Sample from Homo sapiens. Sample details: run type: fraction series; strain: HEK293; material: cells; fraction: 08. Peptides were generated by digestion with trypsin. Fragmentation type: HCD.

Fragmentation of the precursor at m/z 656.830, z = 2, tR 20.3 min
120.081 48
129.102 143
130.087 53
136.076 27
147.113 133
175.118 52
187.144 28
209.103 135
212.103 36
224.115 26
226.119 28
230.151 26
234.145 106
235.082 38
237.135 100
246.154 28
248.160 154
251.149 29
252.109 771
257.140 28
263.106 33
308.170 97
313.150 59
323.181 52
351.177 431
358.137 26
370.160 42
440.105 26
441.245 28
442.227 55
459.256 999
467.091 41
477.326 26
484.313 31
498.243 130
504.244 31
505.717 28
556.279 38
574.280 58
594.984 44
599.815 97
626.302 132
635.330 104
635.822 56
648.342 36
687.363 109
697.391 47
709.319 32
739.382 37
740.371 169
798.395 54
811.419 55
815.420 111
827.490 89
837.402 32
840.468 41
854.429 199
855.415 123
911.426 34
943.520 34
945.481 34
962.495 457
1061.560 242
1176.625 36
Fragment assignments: {"imm F": 120.081, "y1-H2O": 129.102, "y1-NH3": 130.087, "y1": 147.113, "internal-PN": 212.103, "a2": 224.115, "y2-H2O": 230.151, "internal-HV": 237.135, "y2": 248.160, "b2": 252.109, "internal-PNT": 313.150, "a3": 323.181, "b3": 351.177, "y4-H2O": 441.245, "y4-NH3": 442.227, "y4": 459.256, "b4": 498.243, "internal-FQID": 504.244, "y5-H2O": 556.279, "y5": 574.280, "y10++": 599.815, "b5": 626.302, "y6": 687.363, "b6": 739.382, "y7-NH3": 798.395, "y7": 815.420, "y8": 962.495, "y9": 1061.560}
Peptide: (carb)-AHVFQIDPNTK
How sure: probable
Modified residues: carbamylation on the N-terminus; Molecular formula: C58H89N17O18; Explained intensity: 70%; Bonds covered: 9 of 10; Neutral mass: 1311.645 Da